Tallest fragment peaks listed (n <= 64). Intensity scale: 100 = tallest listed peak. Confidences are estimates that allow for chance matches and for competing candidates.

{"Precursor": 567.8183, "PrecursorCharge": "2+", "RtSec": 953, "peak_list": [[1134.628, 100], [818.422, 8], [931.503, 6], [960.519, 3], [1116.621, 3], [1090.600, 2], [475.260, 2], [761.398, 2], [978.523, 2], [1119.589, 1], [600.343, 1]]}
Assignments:
475.260 → y4
761.398 → y6-NH3
818.422 → y7-NH3
931.503 → y8-NH3
960.519 → b9
1134.628 → parent
Best hit: SVIGFRATQR
Confidence: low, 60%
Not ruled out: anything else (low, 40%)
Measured neutral mass: 1133.622 Da

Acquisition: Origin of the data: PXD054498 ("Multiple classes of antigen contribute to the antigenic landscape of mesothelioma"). The sample originates from Homo sapiens. Experimental condition: material: pleural effusion cells; clinical group: epithelioid malignant pleural mesothelioma; extract: HLA class I peptides (W6/32 immunoprecipitation). No protease was added before measurement. The data come from Bruker Daltonics timsTOF series.